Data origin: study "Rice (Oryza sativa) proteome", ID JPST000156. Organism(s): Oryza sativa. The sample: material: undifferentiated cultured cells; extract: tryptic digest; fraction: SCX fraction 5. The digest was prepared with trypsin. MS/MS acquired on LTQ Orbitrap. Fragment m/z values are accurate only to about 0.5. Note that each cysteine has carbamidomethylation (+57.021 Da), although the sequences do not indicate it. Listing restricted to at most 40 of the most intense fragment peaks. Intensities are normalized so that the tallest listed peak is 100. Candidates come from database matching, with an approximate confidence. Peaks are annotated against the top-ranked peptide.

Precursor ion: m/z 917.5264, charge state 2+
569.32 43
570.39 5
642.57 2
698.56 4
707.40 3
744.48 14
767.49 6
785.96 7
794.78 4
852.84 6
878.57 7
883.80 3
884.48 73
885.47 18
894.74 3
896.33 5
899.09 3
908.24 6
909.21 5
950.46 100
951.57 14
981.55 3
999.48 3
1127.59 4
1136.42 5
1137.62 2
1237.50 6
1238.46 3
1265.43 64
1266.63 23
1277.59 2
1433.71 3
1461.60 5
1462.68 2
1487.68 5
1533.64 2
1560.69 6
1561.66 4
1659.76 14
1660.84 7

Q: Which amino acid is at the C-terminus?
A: Arginine, i.e. R.

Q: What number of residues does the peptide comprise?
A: 16 residues long.

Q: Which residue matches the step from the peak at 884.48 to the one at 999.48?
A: Spacing 115.00 -> aspartate (D), residue mass 115.03.

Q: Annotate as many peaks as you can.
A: 569.32 y5 | 884.48 y7 | 999.48 y8 | 1127.59 y9 | 707.40 b7 | 950.46 b9 | 1136.42 b10 | 1265.43 b11 | 1461.60 b13 | 1560.69 b14 | 1659.76 b15 | 981.55 y8-H2O | 1533.64 y13-NH3 | 1237.50 a11 | 1433.71 a13 | 570.39 y5 isotope | 885.47 y7 isotope | 951.57 b9 isotope | 1137.62 b10 isotope | 1462.68 b13 isotope | 1561.66 b14 isotope | 1660.84 b15 isotope

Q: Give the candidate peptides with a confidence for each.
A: [Acetyl]-AGIGPIRQDWEPVVVR (prob. 0.99)

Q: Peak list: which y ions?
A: y5, y7, y8 and y9.

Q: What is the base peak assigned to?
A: The peak at m/z 950.46 is assigned to b9, which represents the first 9 residues (AGIGPIRQD), charge 1+.